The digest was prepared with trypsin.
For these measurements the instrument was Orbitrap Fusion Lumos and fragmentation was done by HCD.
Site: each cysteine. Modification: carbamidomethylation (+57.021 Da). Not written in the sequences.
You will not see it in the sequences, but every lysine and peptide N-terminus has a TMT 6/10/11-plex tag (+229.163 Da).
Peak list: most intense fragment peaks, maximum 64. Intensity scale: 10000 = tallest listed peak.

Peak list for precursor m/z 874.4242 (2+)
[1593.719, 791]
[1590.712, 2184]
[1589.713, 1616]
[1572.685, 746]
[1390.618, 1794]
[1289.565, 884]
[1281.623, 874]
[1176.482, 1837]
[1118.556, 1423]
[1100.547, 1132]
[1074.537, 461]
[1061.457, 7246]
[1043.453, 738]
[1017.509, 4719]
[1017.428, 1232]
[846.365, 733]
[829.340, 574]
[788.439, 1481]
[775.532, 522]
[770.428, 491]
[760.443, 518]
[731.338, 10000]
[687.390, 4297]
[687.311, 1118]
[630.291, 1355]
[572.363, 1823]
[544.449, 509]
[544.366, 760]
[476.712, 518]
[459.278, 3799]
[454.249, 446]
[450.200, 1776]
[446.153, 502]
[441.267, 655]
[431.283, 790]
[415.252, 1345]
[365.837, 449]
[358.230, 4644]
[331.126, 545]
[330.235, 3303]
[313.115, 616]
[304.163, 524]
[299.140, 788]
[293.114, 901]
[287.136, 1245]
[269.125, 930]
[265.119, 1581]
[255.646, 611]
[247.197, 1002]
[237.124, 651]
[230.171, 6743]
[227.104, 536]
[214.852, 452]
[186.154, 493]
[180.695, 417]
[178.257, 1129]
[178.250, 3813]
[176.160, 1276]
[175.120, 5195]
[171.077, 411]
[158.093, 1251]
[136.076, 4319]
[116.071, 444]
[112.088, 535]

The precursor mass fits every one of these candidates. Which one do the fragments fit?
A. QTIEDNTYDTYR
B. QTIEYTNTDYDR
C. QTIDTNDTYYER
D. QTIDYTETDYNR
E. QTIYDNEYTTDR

It is C, QTIDTNDTYYER. Ion types: b and y; matched: 7 for A, 7 for B, 17 for C, 9 for D and 7 for E.

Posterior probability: 99%
Fragment annotation:
| m/z | ion |
|---|---|
| 175.120 | y_1 |
| 304.163 | y_2 |
| 630.291 | y_4 |
| 731.338 | y_5 |
| 846.365 | y_6 |
| 1061.457 | y_8 |
| 1176.482 | y_9 |
| 1289.565 | y_10 |
| 1390.618 | y_11 |
| 358.230 | b_1 |
| 459.278 | b_2 |
| 572.363 | b_3 |
| 687.390 | b_4 |
| 788.439 | b_5 |
| 1017.509 | b_7 |
| 1118.556 | b_8 |
| 1281.623 | b_9 |
| 158.093 | y_1-NH3 |
| 287.136 | y_2-NH3 |
| 450.200 | y_3-NH3 |
| 829.340 | y_6-NH3 |
| 1043.453 | y_8-H2O |
| 441.267 | b_2-H2O |
| 770.428 | b_5-H2O |
| 1100.547 | b_8-H2O |
| 330.235 | a_1 |
| 431.283 | a_2 |
| 544.366 | a_3 |
| 760.443 | a_5 |
| 237.124 | internal TY-CO |
| 265.119 | internal TY |
| 293.114 | internal YE |
| 313.115 | internal DTN-H2O |
| 331.126 | internal DTN |
| 446.153 | internal DTND |
| 112.088 | imm(R-NH3) |
| 136.076 | imm(Y) |
| 230.171 | tag ion |